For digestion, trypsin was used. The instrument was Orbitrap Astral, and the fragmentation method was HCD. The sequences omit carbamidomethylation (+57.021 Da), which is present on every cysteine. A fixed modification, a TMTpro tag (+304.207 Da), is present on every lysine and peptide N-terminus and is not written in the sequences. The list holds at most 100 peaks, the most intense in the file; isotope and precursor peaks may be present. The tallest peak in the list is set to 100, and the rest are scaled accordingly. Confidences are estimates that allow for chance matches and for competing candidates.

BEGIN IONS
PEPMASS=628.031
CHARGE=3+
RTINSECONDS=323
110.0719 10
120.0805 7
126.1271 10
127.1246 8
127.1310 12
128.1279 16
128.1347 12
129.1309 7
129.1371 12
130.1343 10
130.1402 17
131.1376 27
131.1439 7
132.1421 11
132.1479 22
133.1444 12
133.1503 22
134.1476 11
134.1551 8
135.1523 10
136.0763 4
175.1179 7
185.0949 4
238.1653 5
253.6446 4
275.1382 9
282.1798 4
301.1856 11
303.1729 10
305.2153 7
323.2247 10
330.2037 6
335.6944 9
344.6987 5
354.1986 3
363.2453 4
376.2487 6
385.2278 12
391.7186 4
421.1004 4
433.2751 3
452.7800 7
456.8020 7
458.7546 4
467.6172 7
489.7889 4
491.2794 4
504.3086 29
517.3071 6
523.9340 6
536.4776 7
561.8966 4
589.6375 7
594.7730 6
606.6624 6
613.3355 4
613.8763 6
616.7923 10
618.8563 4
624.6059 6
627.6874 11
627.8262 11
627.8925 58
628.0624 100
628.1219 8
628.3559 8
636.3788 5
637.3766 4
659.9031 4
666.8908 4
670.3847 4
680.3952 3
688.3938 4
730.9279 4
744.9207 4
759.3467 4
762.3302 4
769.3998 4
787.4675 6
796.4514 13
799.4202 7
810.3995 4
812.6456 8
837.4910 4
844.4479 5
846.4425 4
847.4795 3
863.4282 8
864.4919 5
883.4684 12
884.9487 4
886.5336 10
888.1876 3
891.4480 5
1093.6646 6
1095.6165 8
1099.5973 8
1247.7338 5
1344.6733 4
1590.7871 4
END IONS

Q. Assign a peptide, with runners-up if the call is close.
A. AQPSVVLSAAHTVAAR
Match confidence: 99%

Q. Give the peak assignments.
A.
110.0719: immonium H
126.1271: reporter ion
127.1246: reporter ion
127.1310: reporter ion
128.1279: reporter ion
128.1347: reporter ion
129.1309: reporter ion
129.1371: reporter ion
130.1343: reporter ion
130.1402: reporter ion
131.1376: reporter ion
131.1439: reporter ion
132.1421: reporter ion
132.1479: reporter ion
133.1444: reporter ion
133.1503: reporter ion
134.1476: reporter ion
134.1551: reporter ion
135.1523: reporter ion
175.1179: y1
305.2153: tag ion
354.1986: y7-H2O++
376.2487: b1
504.3086: b2
517.3071: y5
670.3847: b4-H2O
688.3938: b4
744.9207: y15-H2O++
787.4675: b5
796.4514: y8
883.4684: y9
886.5336: b6
1095.6165: y11